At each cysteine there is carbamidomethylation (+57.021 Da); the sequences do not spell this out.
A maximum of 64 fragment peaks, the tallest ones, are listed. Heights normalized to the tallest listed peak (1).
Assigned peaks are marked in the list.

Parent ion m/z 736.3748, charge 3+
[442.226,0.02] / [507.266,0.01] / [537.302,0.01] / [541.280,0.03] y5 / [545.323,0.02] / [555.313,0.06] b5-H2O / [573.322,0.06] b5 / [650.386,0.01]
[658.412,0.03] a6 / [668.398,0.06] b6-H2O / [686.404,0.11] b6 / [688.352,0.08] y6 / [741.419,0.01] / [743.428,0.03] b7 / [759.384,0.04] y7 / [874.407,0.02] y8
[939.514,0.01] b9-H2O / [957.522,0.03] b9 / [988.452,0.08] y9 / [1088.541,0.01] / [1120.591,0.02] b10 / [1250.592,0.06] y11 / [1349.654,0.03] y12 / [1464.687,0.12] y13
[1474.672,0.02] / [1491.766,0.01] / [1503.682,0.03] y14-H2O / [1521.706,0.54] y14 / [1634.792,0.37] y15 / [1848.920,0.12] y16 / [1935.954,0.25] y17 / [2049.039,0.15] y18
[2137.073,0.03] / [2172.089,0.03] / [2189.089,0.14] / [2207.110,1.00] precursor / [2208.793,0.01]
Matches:
- ASLSK(hib)LGDVYVNDAFGTAHR (probable, 90%)
Modifications: hydroxyisobutyrylation on K5
Bonds covered: 14 of 19
Observed mass: 2206.103 Da
Stretches of unproven order: A1-S2, G16-R20

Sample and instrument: Taxon: Mus musculus. Sample conditions: material: kidney. For digestion, trypsin was used. Spectra from timsTOF Pro. Fragments with a clear isotope pattern were recalculated as singly charged ions.